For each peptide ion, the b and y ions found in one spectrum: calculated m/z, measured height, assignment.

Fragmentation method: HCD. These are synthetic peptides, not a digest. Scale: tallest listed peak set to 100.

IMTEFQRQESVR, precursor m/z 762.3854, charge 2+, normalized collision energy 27
(175.119, 100) "y1+"
(245.132, 35) "b2+"
(274.187, 7) "y2+"
(346.180, 15) "b3+"
(361.219, 87) "y3+"
(451.744, 4) "y7++"
(475.222, 5) "b4+"
(490.262, 6) "y4+"
(525.278, 83) "y8++"
(618.321, 23) "y5+"
(625.795, 4) "b10++"
(640.323, 20) "y10++"
(705.843, 7) "y11++"
(774.422, 5) "y6+"
(906.450, 18) "b7+"
(1034.509, 6) "b8+"
(1163.551, 64) "b9+"
(1250.583, 14) "b10+"
(1349.652, 45) "b11+"

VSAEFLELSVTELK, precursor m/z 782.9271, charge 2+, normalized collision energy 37
(147.113, 27) "y1+"
(187.108, 42) "b2+"
(258.145, 17) "b3+"
(260.197, 60) "y2+"
(387.187, 21) "b4+"
(389.239, 23) "y3+"
(490.287, 100) "y4+"
(534.256, 8) "b5+"
(589.356, 36) "y5+"
(647.340, 4) "b6+"
(676.388, 78) "y6+"
(776.383, 2) "b7+"
(789.472, 67) "y7+"
(918.514, 63) "y8+"
(1031.598, 54) "y9+"
(1178.667, 39) "y10+"
(1307.709, 9) "y11+"
(1378.746, 6) "y12+"
(1465.778, 6) "y13+"

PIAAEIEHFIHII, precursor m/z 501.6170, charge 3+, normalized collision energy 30
(132.102, 21) "y1+"
(211.144, 49) "b2+"
(245.186, 71) "y2+"
(282.181, 23) "b3+"
(353.218, 6) "b4+"
(382.245, 21) "y3+"
(390.232, 8) "y6++"
(431.227, 20) "b8++"
(482.261, 20) "b5+"
(495.329, 7) "y4+"
(504.761, 37) "b9++"
(511.295, 29) "y8++"
(561.303, 13) "b10++"
(575.816, 7) "y9++"
(595.345, 10) "b6+"
(611.335, 23) "y10++"
(629.833, 60) "b11++"
(642.397, 15) "y5+"
(646.854, 100) "y11++"
(703.396, 31) "y12++"
(779.456, 23) "y6+"
(861.446, 5) "b8+"
(908.499, 13) "y7+"
(1008.515, 16) "b9+"
(1021.583, 11) "y8+"
(1121.599, 32) "b10+"
(1221.663, 6) "y10+"

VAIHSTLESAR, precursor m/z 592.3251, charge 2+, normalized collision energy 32
(171.113, 15) "b2+"
(175.119, 7) "y1+"
(284.197, 2) "b3+"
(333.188, 9) "y3+"
(421.256, 11) "b4+"
(450.730, 86) "y8++"
(462.231, 5) "y4+"
(507.272, 18) "y9++"
(508.288, 4) "b5+"
(542.791, 13) "y10++"
(575.315, 8) "y5+"
(676.362, 26) "y6+"
(763.394, 100) "y7+"
(851.462, 1) "b8+"
(900.453, 46) "y8+"
(1013.537, 8) "y9+"
(1084.575, 2) "y10+"

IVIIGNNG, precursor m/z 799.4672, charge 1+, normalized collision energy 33
(190.082, 9) "y2+"
(213.160, 100) "b2+"
(304.125, 9) "y3+"
(326.244, 84) "b3+"
(361.147, 12) "y4+"
(439.328, 6) "b4+"
(474.231, 27) "y5+"
(587.315, 7) "y6+"

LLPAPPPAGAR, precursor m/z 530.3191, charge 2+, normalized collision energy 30
(227.175, 4) "b2+"
(236.137, 2) "y5++"
(284.664, 8) "y6++"
(324.228, 2) "b3+"
(333.190, 100) "y7++"
(368.709, 1) "y8++"
(417.235, 12) "y9++"
(471.267, 4) "y5+"
(568.320, 9) "y6+"
(665.373, 24) "y7+"
(736.410, 4) "y8+"
(833.463, 14) "y9+"

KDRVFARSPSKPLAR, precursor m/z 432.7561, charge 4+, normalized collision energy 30
(175.119, 8) "y1+"
(228.650, 100) "y4++"
(246.156, 15) "y2+"
(292.698, 1) "y5++"
(359.240, 32) "y3+"
(382.212, 1) "b10+++"
(400.230, 8) "b3+"
(424.911, 24) "b11+++"
(428.256, 7) "y8++"
(437.256, 4) "b7++"
(456.293, 87) "y4+"
(480.772, 1) "b8++"
(494.956, 2) "b13+++"
(495.632, 4) "y13+++"
(533.974, 10) "y14+++"
(541.825, 1) "y10++"
(572.815, 30) "b10++"
(636.862, 63) "b11++"
(873.505, 1) "b7+"

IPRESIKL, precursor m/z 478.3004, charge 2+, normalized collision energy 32
(132.102, 10) "y1+"
(211.144, 1) "b2+"
(260.197, 28) "y2+"
(292.164, 2) "b5++"
(367.245, 3) "b3+"
(412.753, 11) "b7++"
(421.758, 56) "y7++"
(496.288, 4) "b4+"
(583.320, 54) "b5+"
(696.404, 100) "b6+"
(745.457, 3) "y6+"
(824.499, 23) "b7+"
(842.509, 45) "y7+"

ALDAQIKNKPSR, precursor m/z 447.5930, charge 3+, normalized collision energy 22
(185.128, 11) "b2+"
(300.155, 2) "b3+"
(359.204, 3) "y3+"
(421.764, 1) "y7++"
(485.793, 2) "y8++"
(521.312, 11) "y9++"
(578.825, 100) "y10++"
(635.367, 8) "y11++"

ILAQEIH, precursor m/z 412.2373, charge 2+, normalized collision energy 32
(156.077, 100) "y1+"
(227.175, 24) "b2+"
(269.161, 42) "y2+"
(298.213, 1) "b3+"
(355.695, 2) "y6++"
(398.203, 19) "y3+"
(526.262, 9) "y4+"
(555.314, 5) "b5+"
(597.299, 69) "y5+"
(710.383, 22) "y6+"

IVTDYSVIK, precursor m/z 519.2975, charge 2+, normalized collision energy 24
(147.113, 2) "y1+"
(213.160, 60) "b2+"
(260.197, 2) "y2+"
(314.207, 3) "b3+"
(413.221, 4) "y7++"
(446.297, 2) "y4+"
(462.755, 3) "y8++"
(609.361, 6) "y5+"
(679.330, 1) "b6+"
(724.388, 7) "y6+"
(825.435, 100) "y7+"
(924.504, 10) "y8+"

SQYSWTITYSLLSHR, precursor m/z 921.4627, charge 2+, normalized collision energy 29
(175.119, 10) "y1+"
(216.098, 70) "b2+"
(312.178, 9) "y2+"
(379.161, 27) "b3+"
(399.210, 33) "y3+"
(466.193, 20) "b4+"
(512.294, 15) "y4+"
(595.830, 2) "y10++"
(625.378, 12) "y5+"
(652.273, 4) "b5+"
(688.870, 9) "y11++"
(712.410, 34) "y6+"
(732.386, 17) "y12++"
(753.320, 10) "b6+"
(813.917, 25) "y13++"
(866.404, 4) "b7+"
(875.473, 39) "y7+"
(877.947, 2) "y14++"
(967.452, 2) "b8+"
(976.521, 100) "y8+"
(1089.605, 57) "y9+"
(1190.653, 82) "y10+"
(1376.732, 29) "y11+"
(1463.764, 29) "y12+"
(1626.828, 10) "y13+"

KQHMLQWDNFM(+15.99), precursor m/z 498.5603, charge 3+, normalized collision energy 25
(166.053, 100) "y1+"
(263.134, 1) "b4++"
(313.122, 31) "y2+"
(319.676, 8) "b5++"
(383.705, 14) "b6++"
(394.220, 5) "b3+"
(476.745, 7) "b7++"
(525.260, 8) "b4+"
(534.258, 19) "b8++"
(591.280, 78) "b9++"
(638.344, 7) "b5+"
(664.814, 68) "b10++"
(728.271, 1) "y5+"
(766.403, 7) "b6+"
(1067.509, 2) "b8+"
(1181.552, 3) "b9+"

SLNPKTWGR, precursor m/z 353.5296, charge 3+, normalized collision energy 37
(175.119, 31) "y1+"
(201.123, 7) "b2+"
(232.140, 14) "y2+"
(260.137, 12) "y4++"
(324.185, 5) "y5++"
(372.711, 15) "y6++"
(418.220, 26) "y3+"
(519.267, 100) "y4+"
(647.362, 39) "y5+"
(744.415, 19) "y6+"